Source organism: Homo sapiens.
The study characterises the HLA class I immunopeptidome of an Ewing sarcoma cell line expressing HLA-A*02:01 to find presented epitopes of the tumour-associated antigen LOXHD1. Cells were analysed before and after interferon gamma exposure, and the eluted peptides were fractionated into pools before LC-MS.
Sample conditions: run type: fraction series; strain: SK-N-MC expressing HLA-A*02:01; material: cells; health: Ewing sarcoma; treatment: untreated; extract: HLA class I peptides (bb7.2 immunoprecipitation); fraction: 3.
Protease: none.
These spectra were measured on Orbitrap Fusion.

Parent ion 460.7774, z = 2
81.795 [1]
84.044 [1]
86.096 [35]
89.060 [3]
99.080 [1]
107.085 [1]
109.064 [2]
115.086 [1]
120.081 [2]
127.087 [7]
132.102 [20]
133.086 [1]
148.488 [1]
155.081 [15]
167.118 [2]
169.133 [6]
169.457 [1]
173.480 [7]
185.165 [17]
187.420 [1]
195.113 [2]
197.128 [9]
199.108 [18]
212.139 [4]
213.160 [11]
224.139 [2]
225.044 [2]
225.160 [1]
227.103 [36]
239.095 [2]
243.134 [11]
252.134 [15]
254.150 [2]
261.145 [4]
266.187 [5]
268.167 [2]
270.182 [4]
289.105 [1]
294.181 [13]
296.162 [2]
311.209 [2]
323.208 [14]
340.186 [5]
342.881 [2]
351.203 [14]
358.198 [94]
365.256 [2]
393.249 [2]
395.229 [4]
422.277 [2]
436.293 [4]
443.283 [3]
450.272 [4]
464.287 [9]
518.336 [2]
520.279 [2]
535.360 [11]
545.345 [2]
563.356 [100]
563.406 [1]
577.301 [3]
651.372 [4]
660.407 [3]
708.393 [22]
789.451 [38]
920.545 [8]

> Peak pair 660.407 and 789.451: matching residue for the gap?
A gap of 129.044 fits glutamate (E), residue mass 129.043.

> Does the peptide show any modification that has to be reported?
No, none.

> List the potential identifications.
- VLGPPVPEI, 99%

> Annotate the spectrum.
563.36 is b6+, 358.20 is y3+, 789.45 is b8+, 227.10 is int. PE, 86.10 is L/I immonium, 708.39 is y7+, 132.10 is y1+, 199.11 is int. PE-CO, 185.17 is a2+, 155.08 is int. GP, 252.13 is int. GPP, 351.20 is int. GPPV, 294.18 is int. PPV, 243.13 is y2-H2O+, 213.16 is b2+, 535.36 is a6+, 464.29 is b5+, 197.13 is int. PV, 920.55 is precursor+, 127.09 is int. GP-CO, 169.13 is int. PV-CO, 340.19 is y3-H2O+, 436.29 is a5+, 261.15 is y2+, 651.37 is y6+, 270.18 is b3+, 660.41 is b7+, 520.28 is int. PPVPE, 268.17 is int. LGP, 545.35 is b6-H2O+, 167.12 is int. PP-CO, 195.11 is int. PP, 84.04 is E-H2O immonium

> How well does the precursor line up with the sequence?
Referenced to the computed m/z of 460.7762, the error is +2.6 ppm.

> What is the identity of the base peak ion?
m/z 563.356 represents b6+, namely the first 6 residues (VLGPPV), charge 1+.